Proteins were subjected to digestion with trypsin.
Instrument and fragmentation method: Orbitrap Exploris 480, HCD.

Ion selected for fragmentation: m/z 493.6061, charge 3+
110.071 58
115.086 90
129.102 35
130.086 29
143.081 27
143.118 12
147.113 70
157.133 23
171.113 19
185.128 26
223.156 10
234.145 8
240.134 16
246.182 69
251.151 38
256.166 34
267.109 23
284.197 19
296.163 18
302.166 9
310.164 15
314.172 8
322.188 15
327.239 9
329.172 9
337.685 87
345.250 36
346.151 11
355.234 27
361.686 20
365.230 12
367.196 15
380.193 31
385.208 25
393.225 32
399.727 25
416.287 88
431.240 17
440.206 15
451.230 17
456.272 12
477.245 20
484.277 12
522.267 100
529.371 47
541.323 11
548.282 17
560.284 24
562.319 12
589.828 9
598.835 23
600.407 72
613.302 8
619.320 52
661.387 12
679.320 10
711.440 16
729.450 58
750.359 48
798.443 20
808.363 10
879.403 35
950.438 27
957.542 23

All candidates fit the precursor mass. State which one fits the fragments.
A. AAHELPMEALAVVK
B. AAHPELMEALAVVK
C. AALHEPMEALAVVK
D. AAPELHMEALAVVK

Option C.

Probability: 0.99
Peak assignments: 147.113 y1, 246.182 y2, 345.250 y3, 416.287 y4, 529.371 y5, 600.407 y6, 729.450 y7, 365.230 y7++, 957.542 y9, 143.081 b2, 256.166 b3, 393.225 b4, 522.267 b5, 619.320 b6, 310.164 b6++, 750.359 b7, 879.403 b8, 440.206 b8++, 950.438 b9, 129.102 y1-H2O, 130.086 y1-NH3, 327.239 y3-H2O, 711.440 y7-H2O, 115.086 a2, 143.118 internal AV-CO, 157.133 internal AL-CO, 171.113 internal AV, 185.128 internal AL, 223.156 internal LH-CO, 251.151 internal LH, 267.109 internal HE, 284.197 internal LAV, 296.163 internal EAL-H2O, 314.172 internal EAL, 322.188 internal ALH, 355.234 internal ALAV, 380.193 internal LHE, 385.208 internal EALA, 451.230 internal ALHE, 477.245 internal LHEP, 613.302 internal PMEALA, 110.071 H immonium